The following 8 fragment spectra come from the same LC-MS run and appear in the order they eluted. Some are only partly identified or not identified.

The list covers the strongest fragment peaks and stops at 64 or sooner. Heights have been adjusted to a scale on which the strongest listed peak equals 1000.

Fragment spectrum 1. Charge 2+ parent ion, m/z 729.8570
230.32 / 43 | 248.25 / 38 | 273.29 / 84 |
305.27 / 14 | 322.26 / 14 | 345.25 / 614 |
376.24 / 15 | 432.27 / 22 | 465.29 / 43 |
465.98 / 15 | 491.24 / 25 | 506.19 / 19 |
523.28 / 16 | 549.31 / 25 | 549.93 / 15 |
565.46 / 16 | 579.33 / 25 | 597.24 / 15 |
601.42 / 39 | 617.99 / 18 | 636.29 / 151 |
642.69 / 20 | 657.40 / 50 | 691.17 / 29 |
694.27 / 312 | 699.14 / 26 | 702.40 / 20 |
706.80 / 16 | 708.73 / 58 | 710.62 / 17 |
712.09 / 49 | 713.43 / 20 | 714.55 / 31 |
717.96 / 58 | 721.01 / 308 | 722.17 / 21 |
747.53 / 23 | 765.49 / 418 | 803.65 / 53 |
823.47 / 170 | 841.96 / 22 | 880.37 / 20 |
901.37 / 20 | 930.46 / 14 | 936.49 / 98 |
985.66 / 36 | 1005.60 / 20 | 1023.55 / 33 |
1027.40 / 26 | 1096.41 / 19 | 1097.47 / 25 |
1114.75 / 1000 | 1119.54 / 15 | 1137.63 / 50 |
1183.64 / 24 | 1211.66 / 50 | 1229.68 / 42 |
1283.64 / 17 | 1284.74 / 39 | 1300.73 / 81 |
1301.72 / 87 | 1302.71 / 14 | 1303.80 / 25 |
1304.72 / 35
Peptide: [+229.1629]-N[+0.9840]SFDEISNFR
Probability: 99%
Protein's organism: Paratrimastix pyriformis
Annotation: 322.26 y2, 345.25 b1, 432.27 b2, 579.33 b3, 636.29 y5, 694.27 b4, 721.01 p-18^2, 747.53 y6-18, 765.49 y6, 823.47 b5, 880.37 y7, 936.49 b6, 1005.60 b7-18, 1023.55 b7, 1114.75 y9, 1137.63 b8, 1284.74 b9

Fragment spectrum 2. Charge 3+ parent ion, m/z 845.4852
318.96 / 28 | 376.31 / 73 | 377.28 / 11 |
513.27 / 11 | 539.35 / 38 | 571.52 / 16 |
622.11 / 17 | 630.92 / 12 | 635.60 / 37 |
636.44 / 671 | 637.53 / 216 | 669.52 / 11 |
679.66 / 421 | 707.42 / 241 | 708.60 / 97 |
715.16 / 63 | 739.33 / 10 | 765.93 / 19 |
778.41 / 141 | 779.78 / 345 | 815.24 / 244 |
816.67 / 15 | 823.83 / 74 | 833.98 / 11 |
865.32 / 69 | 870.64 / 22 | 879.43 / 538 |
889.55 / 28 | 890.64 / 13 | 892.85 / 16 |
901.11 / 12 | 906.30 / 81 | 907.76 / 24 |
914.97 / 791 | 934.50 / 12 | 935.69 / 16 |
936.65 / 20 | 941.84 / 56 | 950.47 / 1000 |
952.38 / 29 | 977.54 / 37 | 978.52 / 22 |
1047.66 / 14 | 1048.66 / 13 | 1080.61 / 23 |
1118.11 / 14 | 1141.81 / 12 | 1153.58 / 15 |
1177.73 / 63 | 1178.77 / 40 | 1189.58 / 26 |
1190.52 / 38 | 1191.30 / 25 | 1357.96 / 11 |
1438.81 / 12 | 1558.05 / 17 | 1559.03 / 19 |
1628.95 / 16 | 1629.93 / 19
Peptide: [+229.1629]-AVIRPYLVTDAEAQAAPYK[+229.1629]
Probability: 99%
Annotation: 318.96 y3^2, 376.31 y1, 377.28 y1 13C, 539.35 y2, 636.44 y3, 637.53 y3 13C, 679.66 b10^2, 707.42 y4, 708.60 y4 13C, 715.16 b11^2, 778.41 y5, 779.78 b12^2, 815.24 b13^2, 879.43 b14^2, 889.55 y6-17, 890.64 y6-17 13C, 914.97 b15^2, 950.47 b16^2, 977.54 y7, 978.52 y7 13C, 1177.73 y9, 1178.77 y9 13C, 1628.95 b13, 1629.93 b13 13C

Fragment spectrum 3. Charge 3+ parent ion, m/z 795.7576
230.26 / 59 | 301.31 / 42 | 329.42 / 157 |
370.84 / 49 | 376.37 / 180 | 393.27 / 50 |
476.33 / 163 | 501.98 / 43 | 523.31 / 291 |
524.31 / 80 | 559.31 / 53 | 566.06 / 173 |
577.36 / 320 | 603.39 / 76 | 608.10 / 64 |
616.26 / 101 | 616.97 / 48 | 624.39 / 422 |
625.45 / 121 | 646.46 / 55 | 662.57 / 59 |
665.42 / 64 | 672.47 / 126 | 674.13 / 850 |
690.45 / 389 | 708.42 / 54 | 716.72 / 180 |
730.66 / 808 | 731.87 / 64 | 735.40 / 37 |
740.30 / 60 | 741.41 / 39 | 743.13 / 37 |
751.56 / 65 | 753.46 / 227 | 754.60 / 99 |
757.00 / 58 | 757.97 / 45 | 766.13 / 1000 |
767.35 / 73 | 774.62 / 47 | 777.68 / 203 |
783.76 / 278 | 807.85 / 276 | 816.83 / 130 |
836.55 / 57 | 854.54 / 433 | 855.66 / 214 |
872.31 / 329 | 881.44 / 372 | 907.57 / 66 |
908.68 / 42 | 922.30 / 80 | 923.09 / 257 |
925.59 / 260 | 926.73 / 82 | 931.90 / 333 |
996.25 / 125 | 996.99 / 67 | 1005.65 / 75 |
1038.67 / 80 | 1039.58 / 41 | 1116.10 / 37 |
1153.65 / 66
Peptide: [+229.1629]-YPLHFN[+0.9840]ETDLATETFK[+229.1629]
Probability: 50%
Other candidates: [+229.1629]-YPLHFNETDLATETFK[+229.1629] with an M+1 precursor (confidence 40%)
The extra dalton could be deamidation or an isotope peak.
Protein's organism: Paratrimastix pyriformis
Annotation (first sequence): 370.84 b4^2, 376.37 y1, 393.27 b1, 501.98 b6^2, 523.31 y2, 524.31 y2 13C, 577.36 y8^2, 603.39 b3, 616.97 b8^2, 624.39 y3, 625.45 y3 13C, 674.13 b9^2, 730.66 b10^2, 735.40 y4-18, 753.46 y4, 754.60 y4 13C, 766.13 b11^2, 807.85 b12-18^2, 816.83 b12^2, 836.55 y5-18, 854.54 y5, 855.66 y5 13C, 881.44 b13^2, 907.57 y6-18, 908.68 y6-18 13C, 923.09 b14-18^2, 925.59 y6, 926.73 y6 13C, 931.90 b14^2, 1005.65 b15^2, 1038.67 y7, 1039.58 y7 13C, 1153.65 y8

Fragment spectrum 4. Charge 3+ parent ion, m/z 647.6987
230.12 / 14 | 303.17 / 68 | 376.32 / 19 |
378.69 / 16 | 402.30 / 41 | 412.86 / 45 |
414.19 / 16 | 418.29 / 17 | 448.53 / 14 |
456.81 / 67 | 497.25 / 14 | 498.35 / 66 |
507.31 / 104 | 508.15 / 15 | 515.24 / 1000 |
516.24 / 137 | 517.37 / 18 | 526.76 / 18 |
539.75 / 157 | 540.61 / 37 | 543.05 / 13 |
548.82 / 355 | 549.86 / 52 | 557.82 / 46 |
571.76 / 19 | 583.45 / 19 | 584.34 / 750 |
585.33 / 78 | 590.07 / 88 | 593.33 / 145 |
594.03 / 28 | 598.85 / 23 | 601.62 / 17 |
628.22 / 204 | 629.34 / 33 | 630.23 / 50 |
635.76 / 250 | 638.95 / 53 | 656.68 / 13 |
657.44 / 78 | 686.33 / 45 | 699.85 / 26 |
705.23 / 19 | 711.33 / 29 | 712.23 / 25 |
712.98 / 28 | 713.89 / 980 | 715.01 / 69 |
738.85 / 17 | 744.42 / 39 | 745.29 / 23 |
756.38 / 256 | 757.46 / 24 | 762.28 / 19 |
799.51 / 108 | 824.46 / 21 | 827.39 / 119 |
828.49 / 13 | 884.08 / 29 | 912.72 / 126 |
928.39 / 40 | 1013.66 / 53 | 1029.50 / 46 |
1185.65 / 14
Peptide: [+229.1629]-EVDIIITTAQIPN[+0.9840]QR
Probability: 75%
Other candidates: [+229.1629]-EVDIIITTAQIPNQ[+0.9840]R (confidence 25%)
Localization is not certain.
Protein's organism: Paratrimastix pyriformis
Annotation (first sequence): 303.17 y2, 507.31 b7^2, 515.24 y4, 516.24 y4 13C, 548.82 b8-18^2, 557.82 b8^2, 584.34 b9-18^2, 593.33 b9^2, 628.22 y5 or y11^2, 657.44 b10^2, 686.33 b4, 713.89 b11^2, 756.38 y6, 757.46 y6 13C, 799.51 b5, 827.39 y7, 828.49 y7 13C, 884.08 b14^2, 912.72 b6, 928.39 y8, 1013.66 b7, 1029.50 y9, 1185.65 b9

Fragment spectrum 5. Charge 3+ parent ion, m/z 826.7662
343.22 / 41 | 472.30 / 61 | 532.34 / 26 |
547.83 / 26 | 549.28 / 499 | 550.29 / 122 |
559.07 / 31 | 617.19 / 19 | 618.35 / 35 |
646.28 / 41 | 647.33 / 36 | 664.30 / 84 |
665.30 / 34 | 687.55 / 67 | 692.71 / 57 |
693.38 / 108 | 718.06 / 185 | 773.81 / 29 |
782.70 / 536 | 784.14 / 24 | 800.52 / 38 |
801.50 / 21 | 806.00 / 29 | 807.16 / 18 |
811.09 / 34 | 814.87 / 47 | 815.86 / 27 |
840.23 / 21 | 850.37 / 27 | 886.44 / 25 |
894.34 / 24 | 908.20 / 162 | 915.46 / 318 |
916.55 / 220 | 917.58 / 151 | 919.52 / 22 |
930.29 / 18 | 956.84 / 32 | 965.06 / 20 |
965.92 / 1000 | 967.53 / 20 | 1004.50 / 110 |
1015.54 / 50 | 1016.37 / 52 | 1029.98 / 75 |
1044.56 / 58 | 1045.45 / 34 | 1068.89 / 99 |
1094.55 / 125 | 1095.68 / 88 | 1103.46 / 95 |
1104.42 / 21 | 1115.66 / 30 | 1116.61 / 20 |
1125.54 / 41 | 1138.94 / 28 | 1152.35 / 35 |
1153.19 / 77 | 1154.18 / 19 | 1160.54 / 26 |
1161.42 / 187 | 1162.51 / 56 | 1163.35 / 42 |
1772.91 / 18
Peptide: [+229.1629]-LESQLDEAIRPFGEN[+0.9840]GAFVR
Probability: 95%
Protein's organism: Paratrimastix pyriformis
Annotation: 343.22 b1, 472.30 b2, 532.34 y5-17, 547.83 y10^2, 549.28 y5, 550.29 y5 13C, 646.28 y6-18, 664.30 y6, 665.30 y6 13C, 693.38 b10^2, 718.06 y13^2, 782.70 y14^2, 800.52 b5, 801.50 b5 13C, 806.00 b12-18^2, 814.87 b12^2, 850.37 y8, 908.20 b14^2, 915.46 b6, 916.55 b6 13C, 965.92 b15^2, 1004.50 y18^2, 1029.98 b17^2, 1044.56 b7, 1045.45 b7 13C, 1068.89 y19^2, 1094.55 y10, 1095.68 y10 13C, 1103.46 b18^2, 1115.66 b8, 1116.61 b8 13C

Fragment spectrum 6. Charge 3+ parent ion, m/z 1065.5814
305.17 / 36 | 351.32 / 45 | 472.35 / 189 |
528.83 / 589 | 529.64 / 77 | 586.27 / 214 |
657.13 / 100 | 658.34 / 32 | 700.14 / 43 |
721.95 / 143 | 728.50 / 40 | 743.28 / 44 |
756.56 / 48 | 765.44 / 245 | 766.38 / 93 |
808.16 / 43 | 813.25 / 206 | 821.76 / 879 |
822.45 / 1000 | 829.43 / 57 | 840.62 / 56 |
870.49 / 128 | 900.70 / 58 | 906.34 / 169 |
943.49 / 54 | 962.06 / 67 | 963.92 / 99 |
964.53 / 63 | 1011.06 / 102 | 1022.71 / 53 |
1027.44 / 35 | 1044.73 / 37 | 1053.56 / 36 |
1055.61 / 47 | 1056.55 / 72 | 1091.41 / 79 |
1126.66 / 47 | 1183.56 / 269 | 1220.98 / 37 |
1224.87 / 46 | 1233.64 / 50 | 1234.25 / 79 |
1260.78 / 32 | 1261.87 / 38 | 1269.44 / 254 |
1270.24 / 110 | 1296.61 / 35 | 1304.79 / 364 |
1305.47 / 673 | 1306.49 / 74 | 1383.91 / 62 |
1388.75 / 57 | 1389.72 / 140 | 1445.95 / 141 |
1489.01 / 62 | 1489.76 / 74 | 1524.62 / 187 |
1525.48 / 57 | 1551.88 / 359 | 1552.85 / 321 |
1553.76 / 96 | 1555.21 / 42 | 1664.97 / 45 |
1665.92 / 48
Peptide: [+229.1629]-RNEATAAIPTSTSLPAPTTAALTAAPALSAQ with an M+1 precursor
Probability: 99%
Protein's organism: Paratrimastix pyriformis
Annotation: 305.17 y3, 472.35 b7^2 or a2, 528.83 b8^2, 586.27 y6, 657.13 y7, 721.95 b12^2, 728.50 y8, 765.44 b13^2, 822.45 b14^2, 829.43 y9, 870.49 b15^2, 906.34 b16^2, 943.49 b7, 1055.61 b19^2, 1056.55 b8, 1126.66 b21^2, 1183.56 b22^2, 1233.64 b23^2, 1269.44 b24^2, 1304.79 b25^2, 1388.75 b27^2, 1489.01 b29^2, 1524.62 b30^2, 1551.88 y17, 1552.85 y17 13C, 1664.97 y18, 1665.92 y18 13C

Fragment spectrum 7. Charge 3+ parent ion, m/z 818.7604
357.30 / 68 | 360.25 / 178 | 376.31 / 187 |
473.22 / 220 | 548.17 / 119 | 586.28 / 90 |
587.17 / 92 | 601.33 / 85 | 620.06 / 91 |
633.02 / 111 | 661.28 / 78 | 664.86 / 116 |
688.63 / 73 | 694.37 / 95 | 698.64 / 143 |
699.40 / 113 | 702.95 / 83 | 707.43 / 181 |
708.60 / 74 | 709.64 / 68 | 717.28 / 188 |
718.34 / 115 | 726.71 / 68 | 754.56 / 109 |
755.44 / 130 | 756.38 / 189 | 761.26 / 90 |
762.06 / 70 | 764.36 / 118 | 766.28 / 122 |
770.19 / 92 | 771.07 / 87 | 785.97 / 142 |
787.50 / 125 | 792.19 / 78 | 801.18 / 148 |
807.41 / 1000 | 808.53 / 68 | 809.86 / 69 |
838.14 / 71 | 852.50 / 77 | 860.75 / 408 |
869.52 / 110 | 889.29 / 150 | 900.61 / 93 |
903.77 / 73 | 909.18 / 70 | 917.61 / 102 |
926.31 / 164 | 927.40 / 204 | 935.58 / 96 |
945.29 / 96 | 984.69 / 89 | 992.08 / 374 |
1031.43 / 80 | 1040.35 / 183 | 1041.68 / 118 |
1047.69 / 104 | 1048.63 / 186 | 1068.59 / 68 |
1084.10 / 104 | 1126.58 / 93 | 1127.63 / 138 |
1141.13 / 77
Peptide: [+229.1629]-C[+57.0215]ILSYSDLNNQTVMIIANR
Probability: 75%
Other candidates: another sequence or form (confidence 25%)
Annotation: 360.25 y3, 473.22 y4, 586.28 y5, 694.37 y12^2, 717.28 y6, 718.34 y6 13C, 860.75 b13-18^2, 869.52 b13^2, 917.61 y8, 1068.59 b7

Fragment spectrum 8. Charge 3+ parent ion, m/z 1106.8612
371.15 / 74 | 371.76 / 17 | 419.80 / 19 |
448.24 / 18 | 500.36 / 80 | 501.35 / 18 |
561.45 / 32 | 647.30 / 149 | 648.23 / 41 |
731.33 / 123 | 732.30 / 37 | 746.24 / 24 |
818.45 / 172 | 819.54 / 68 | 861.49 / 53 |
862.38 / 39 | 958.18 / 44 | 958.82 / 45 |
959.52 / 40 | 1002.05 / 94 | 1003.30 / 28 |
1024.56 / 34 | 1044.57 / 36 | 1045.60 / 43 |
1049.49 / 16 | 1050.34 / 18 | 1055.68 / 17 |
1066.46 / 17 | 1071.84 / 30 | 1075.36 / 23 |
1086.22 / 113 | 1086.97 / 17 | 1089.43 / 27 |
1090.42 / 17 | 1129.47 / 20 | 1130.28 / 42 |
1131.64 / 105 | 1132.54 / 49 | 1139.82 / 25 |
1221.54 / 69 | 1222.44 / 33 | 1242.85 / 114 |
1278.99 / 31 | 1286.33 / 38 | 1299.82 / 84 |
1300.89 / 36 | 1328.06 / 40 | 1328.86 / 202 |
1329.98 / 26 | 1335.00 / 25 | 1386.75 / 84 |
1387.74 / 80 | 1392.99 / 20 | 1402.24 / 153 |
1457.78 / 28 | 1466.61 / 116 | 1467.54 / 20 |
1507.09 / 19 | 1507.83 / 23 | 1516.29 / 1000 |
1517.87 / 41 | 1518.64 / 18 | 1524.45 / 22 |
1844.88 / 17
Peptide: [+229.1629]-AFLGLSPESPASPM[+15.9949]DDC[+57.0215]C[+57.0215]LYDVFEVPR with an M+1 precursor
Probability: 90%
Protein's organism: Paratrimastix pyriformis
Annotation: 371.15 y3, 448.24 b2, 500.36 y4, 501.35 y4 13C, 561.45 b3, 647.30 y5, 648.23 y5 13C, 731.33 b5, 732.30 b5 13C, 746.24 y6, 818.45 b6, 819.54 b6 13C, 861.49 y7, 1002.05 b17-18^2, 1024.56 y8, 1044.57 b8, 1045.60 y17^2, 1131.64 b9, 1132.54 b9 13C, 1299.82 b11, 1300.89 b11 13C, 1386.75 b12, 1387.74 b12 13C, 1457.78 y11

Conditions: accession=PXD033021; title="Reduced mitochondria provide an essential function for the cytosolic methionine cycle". The sample was obtained from Paratrimastix pyriformis. The study maps the subcellular proteome of the free-living anaerobic flagellate Paratrimastix pyriformis, which has reduced mitochondria, using LOPIT. Differential centrifugation fractions were TMT-labelled, pooled into one multiplex and split into high-pH reversed-phase fractions, to assign proteins to organelles including those of one-carbon folate metabolism. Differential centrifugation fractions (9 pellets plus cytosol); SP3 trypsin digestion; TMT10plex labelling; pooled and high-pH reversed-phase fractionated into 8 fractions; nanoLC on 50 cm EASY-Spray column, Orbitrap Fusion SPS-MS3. The sample: material: cells; tmt channels: differential centrifugation subcellular fractions (LOPIT). Digestion protease: trypsin. Instrument and fragmentation method: Orbitrap Fusion, CID. Fragment m/z values are accurate only to about 0.5.